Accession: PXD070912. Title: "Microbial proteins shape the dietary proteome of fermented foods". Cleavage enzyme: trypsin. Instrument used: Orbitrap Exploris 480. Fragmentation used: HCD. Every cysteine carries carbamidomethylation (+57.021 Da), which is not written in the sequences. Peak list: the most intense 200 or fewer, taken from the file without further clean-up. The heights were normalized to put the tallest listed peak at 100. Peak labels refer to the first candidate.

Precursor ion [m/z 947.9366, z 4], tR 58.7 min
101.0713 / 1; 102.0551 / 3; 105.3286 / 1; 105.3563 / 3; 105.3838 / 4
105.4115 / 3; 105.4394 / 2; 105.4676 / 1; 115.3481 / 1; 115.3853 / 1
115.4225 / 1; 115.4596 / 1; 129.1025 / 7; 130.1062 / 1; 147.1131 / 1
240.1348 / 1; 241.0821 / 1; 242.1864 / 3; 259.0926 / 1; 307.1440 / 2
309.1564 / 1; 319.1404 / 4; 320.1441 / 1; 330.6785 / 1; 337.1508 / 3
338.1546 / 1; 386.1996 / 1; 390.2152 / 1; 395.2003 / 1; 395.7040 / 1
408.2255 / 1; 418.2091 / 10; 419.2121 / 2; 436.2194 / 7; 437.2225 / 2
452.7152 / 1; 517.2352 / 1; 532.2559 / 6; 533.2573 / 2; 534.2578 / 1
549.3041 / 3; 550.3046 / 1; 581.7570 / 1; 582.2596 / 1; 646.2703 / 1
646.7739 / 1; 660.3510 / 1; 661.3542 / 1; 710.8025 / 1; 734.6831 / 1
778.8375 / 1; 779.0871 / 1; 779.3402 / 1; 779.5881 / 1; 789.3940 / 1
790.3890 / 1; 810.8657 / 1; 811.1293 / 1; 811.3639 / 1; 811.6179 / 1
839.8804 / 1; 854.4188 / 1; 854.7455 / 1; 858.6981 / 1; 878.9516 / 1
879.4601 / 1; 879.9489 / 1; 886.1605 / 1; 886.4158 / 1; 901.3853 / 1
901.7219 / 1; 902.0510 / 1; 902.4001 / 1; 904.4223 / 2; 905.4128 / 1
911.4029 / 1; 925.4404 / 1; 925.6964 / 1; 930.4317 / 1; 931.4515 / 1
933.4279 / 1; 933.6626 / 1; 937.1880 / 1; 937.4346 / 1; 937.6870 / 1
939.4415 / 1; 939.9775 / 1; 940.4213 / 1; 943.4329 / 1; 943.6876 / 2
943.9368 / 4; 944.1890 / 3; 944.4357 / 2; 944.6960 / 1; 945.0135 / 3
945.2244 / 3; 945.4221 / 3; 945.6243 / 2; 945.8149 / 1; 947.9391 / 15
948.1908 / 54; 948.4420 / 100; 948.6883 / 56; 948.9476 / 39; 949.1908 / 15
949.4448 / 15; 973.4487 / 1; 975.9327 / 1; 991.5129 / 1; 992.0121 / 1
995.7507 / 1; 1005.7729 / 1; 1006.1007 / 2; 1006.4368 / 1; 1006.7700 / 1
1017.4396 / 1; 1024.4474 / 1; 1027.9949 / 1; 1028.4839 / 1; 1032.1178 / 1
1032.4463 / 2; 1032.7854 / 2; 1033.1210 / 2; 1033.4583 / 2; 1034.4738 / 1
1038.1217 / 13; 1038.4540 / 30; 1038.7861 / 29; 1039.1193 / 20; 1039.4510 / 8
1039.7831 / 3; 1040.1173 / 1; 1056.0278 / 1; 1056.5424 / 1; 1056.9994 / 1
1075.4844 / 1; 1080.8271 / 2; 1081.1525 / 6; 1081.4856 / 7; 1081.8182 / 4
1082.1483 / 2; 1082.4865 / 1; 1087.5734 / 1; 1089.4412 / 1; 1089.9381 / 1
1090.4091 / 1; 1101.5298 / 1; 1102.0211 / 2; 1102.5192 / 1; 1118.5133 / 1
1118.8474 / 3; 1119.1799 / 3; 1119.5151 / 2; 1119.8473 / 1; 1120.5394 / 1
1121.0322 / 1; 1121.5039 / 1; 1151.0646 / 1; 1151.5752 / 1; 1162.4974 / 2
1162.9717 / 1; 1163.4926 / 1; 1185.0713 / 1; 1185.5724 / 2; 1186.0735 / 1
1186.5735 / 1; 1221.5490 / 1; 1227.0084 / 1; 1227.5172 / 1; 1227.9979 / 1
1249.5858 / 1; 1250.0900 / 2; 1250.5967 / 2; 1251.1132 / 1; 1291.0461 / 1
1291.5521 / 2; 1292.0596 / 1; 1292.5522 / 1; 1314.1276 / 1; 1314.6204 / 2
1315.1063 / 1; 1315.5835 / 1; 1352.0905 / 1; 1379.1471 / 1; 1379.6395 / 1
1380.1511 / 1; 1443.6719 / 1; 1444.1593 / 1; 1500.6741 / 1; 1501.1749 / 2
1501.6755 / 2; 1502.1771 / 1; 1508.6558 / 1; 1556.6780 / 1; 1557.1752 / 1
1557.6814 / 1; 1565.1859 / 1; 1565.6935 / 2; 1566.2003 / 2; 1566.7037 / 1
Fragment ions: none
Best match: unassigned
Precursor neutral mass: 3787.717 Da